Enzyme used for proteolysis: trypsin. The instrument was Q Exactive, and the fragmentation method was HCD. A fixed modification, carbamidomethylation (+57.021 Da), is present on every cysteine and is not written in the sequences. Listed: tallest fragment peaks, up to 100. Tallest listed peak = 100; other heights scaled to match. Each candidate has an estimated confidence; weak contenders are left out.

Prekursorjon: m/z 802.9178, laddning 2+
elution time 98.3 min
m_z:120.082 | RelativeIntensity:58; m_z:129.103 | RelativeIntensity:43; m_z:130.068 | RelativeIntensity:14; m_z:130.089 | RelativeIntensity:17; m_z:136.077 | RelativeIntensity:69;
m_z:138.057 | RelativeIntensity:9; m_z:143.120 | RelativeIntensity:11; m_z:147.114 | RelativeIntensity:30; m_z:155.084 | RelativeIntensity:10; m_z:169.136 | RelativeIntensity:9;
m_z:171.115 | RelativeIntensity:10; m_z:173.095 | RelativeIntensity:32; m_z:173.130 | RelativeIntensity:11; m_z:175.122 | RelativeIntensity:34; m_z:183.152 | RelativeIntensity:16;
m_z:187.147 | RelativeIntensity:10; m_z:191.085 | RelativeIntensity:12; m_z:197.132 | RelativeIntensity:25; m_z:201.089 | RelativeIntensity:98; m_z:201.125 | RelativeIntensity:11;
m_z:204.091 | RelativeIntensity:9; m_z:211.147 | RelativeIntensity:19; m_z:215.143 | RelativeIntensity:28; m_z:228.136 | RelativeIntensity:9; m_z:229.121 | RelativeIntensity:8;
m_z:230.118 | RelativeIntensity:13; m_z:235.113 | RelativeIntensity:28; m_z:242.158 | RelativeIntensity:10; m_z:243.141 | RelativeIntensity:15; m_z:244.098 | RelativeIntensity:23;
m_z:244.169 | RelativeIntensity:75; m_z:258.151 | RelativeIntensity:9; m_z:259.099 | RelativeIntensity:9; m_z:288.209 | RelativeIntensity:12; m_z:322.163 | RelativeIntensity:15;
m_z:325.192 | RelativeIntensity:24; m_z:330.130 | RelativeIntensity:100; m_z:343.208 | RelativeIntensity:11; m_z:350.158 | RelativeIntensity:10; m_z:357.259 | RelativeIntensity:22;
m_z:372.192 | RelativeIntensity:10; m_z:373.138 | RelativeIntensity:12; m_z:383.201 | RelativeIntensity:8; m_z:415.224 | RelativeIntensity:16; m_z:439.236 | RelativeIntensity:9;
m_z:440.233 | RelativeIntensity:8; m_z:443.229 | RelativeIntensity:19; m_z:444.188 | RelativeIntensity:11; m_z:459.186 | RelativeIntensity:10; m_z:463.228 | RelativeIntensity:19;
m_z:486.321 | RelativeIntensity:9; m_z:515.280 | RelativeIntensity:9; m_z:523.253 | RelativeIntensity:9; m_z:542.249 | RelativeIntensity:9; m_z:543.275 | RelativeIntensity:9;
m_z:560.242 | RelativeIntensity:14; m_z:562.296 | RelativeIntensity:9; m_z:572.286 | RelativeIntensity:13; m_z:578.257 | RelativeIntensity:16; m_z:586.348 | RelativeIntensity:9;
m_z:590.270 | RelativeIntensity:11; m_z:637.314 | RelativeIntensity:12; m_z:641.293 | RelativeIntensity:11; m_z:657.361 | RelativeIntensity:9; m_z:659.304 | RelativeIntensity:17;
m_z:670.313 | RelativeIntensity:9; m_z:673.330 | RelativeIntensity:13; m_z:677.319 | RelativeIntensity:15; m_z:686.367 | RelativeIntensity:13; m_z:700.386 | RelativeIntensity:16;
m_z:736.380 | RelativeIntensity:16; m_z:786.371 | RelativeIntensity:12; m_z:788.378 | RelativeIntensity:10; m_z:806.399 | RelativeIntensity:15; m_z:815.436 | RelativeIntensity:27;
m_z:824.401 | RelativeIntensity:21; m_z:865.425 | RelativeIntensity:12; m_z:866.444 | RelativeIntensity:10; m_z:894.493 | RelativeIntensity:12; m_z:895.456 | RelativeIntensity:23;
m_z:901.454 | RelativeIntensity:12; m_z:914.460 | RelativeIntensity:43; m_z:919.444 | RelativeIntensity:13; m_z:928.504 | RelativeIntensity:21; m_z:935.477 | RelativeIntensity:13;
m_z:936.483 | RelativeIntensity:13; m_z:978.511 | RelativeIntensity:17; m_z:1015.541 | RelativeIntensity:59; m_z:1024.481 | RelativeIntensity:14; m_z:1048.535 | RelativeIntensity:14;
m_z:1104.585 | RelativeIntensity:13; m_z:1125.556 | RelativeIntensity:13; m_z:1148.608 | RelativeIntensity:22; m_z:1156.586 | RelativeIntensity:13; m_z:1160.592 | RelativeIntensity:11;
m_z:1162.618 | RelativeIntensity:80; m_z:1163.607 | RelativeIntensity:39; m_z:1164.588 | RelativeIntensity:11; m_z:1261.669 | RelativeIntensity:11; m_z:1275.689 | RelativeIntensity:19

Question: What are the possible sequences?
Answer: AEEIFSLDEDVLPK (confidence 0.99)

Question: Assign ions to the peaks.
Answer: F immonium = 120.082 | y1-H2O = 129.103 | y1-NH3 = 130.089 | y1 = 147.114 | a2 = 173.095 | b2 = 201.089 | y2 = 244.169 | b3 = 330.130 | y3 = 357.259 | b5-H2O = 572.286 | b6-H2O = 659.304 | b6 = 677.319 | y6 = 700.386 | y7 = 815.436 | y8 = 928.504 | y9 = 1015.541 | y10 = 1162.618 | y11 = 1275.689

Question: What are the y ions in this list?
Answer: y1, y2, y3, y6, y7, y8, y9, y10 and y11.

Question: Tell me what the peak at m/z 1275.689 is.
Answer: You are looking at y11 at m/z 1275.689, which corresponds to the last 11 residues (IFSLDEDVLPK), charge 1+.